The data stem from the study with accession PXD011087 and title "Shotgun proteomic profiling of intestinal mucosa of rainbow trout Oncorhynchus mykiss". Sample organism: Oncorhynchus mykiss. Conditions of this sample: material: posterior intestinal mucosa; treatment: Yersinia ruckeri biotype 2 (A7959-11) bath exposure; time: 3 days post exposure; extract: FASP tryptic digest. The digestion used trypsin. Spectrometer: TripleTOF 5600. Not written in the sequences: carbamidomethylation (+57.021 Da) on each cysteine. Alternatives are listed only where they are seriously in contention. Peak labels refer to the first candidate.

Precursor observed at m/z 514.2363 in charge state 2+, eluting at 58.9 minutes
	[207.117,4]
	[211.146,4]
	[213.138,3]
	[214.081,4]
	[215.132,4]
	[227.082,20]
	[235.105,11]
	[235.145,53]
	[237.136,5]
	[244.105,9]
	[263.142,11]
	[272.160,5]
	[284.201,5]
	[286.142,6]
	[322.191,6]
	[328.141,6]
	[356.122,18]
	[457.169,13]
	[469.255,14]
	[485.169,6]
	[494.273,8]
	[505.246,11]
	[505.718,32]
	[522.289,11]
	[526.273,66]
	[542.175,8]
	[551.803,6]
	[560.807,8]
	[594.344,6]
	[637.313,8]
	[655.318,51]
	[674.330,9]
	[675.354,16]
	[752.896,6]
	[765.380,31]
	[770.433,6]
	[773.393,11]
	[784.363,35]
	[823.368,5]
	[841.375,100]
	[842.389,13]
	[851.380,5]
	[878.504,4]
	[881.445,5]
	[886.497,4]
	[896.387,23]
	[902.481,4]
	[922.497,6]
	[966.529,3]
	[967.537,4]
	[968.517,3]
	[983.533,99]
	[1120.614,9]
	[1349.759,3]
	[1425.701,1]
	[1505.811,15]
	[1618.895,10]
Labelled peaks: {"244.105": "b2+", "322.191": "y2+", "469.255": "y3+", "505.718": "precursor-NH3++", "526.273": "y4+", "637.313": "y5-H2O+", "655.318": "y5+", "784.363": "y6+", "823.368": "y7-H2O+", "841.375": "y7+"}
Rank 1: WGEEGFFR
Confidence: firm
Calculated mass: 1026.4559 Da
Precursor error: +2.1 ppm